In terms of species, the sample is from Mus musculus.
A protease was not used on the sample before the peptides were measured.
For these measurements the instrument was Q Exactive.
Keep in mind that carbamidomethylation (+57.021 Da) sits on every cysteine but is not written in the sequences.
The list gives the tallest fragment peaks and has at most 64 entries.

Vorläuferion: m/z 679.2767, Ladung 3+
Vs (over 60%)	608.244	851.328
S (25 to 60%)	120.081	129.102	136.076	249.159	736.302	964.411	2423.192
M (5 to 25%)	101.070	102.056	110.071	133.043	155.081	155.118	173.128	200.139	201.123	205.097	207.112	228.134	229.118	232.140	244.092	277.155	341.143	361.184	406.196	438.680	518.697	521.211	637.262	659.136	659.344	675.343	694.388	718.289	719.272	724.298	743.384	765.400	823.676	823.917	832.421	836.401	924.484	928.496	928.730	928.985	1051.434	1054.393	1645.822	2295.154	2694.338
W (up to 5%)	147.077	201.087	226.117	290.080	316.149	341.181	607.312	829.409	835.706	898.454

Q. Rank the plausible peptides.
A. YLECASCTSLDQSCERG (prob. 99%)

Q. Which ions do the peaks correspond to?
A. immonium Q = 101.07; immonium E = 102.06; immonium C(cam) = 133.04; immonium Y = 136.08; internal-SL-CO = 173.13; internal-SL = 201.12; internal-LD = 229.12; y_2 = 232.14; internal-DQ = 244.09; a_2 = 249.16; b_2 = 277.16; internal-EC = 290.08; internal-SLD = 316.15; y_3 = 361.18; b_3 = 406.20; y_4 = 521.21; y_5 = 608.24; b_5 = 637.26; y_6-H2O = 718.29; y_6-NH3 = 719.27; b_6 = 724.30; y_6 = 736.30; y_7 = 851.33; y_8 = 964.41; y_9 = 1051.43; b_9-H2O = 1054.39

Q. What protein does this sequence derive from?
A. Urokinase plasminogen activator surface receptor (Plaur, P35456), residues 116 to 132.